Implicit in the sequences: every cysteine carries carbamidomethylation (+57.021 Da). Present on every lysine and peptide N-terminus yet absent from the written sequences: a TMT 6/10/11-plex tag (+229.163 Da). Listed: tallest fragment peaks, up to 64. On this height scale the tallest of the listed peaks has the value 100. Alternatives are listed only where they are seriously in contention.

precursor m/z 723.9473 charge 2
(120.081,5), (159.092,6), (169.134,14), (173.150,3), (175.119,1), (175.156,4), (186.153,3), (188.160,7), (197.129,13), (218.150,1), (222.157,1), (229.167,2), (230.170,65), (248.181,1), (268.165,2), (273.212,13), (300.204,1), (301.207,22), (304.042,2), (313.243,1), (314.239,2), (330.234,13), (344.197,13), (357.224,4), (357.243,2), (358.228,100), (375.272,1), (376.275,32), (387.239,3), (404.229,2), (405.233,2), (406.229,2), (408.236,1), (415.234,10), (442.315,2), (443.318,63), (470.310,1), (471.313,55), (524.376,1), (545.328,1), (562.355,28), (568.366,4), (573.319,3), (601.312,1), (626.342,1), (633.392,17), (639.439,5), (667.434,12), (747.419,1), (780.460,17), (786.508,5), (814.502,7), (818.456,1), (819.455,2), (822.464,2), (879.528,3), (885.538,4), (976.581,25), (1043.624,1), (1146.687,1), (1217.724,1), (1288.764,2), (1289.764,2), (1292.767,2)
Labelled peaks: y1 (376.275); y2 (562.355); y3 (633.392); y4 (780.460); y5 (879.528); y6 (976.581); y8 (1146.687); b1 (301.207); b2 (358.228); b3 (471.313); b4 (568.366); b5 (667.434); b6 (814.502); b7 (885.538); a1 (273.212); a2 (330.234); a3 (443.318); a5 (639.439); a6 (786.508); int. PV-CO (169.134); int. PV (197.129); int. GIP (268.165); int. PVF (344.197); int. PVFA (415.234); int. PVFAW (601.312); F immonium (120.081); W immonium (159.092); cleaved tag (230.170)
Sequence: AGIPVFAWK
How sure: 99%
Runners-up: none
Modifications: only the fixed ones
Elemental formula: C66[13C]8H113N13[15N]2O14
Precursor mass error: -0.0 ppm
Explained intensity: 88%
Bond coverage: 8 of 8
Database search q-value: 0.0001
Observed mass: 1445.880 Da

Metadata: Species of origin: Mus musculus. Conditions of this sample: material: liver. Protein cleavage by trypsin. Acquisition was done on Q Exactive HF.